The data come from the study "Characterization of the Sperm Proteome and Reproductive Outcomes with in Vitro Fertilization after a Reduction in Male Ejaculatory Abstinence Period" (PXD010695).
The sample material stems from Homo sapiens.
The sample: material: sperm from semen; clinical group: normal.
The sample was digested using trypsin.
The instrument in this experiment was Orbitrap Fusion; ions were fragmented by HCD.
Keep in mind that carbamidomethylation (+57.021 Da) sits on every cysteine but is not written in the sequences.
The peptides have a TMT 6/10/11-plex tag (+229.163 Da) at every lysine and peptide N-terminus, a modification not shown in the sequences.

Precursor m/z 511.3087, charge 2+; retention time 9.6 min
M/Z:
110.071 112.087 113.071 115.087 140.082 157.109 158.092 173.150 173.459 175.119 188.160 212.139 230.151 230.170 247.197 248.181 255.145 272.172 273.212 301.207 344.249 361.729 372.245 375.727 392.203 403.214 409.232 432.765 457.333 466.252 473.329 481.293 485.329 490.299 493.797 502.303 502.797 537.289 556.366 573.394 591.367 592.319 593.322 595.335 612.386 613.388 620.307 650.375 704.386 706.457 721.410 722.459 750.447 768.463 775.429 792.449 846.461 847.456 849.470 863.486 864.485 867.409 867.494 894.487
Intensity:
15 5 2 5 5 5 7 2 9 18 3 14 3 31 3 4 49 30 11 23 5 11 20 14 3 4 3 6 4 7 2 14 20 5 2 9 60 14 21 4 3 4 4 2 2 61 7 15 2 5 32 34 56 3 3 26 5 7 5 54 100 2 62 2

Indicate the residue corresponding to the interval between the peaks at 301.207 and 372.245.
Peak-to-peak difference 71.038; matches alanine (A), residue mass 71.037.

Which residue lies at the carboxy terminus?
Arginine [R].

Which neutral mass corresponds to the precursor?
The m/z less the proton mass (1.00728), all multiplied by 2, is 1020.603 Da.

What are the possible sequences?
AALAGHPR
Probability: 99%

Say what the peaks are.
imm(H) 110.071, imm(R-NH3) 112.087, y1-H2O 157.109, y1-NH3 158.092, y1 175.119, whole tag 230.170, y2-NH3 255.145, y2 272.172, a1 273.212, b1 301.207, a2 344.249, b2 372.245, b6++ 375.727, y3-NH3 392.203, y3 409.232, a3 457.333, y4 466.252, b3 485.329, precursor-H2O++ 502.303, precursor-NH3++ 502.797, y5 537.289, b4 556.366, b5 613.388, y6 650.375, y7-NH3 704.386, y7 721.410, b6 750.447

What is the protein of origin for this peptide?
Platelet-activating factor acetylhydrolase IB subunit alpha1 (PAFAH1B3, Q15102), residues 161 to 168.

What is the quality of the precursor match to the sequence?
Calculated m/z: 511.3089; error: -0.3 ppm.

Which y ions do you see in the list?
y1, y2, y3, y4, y5, y6 and y7.

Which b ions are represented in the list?
b1, b2, b3, b4, b5 and b6.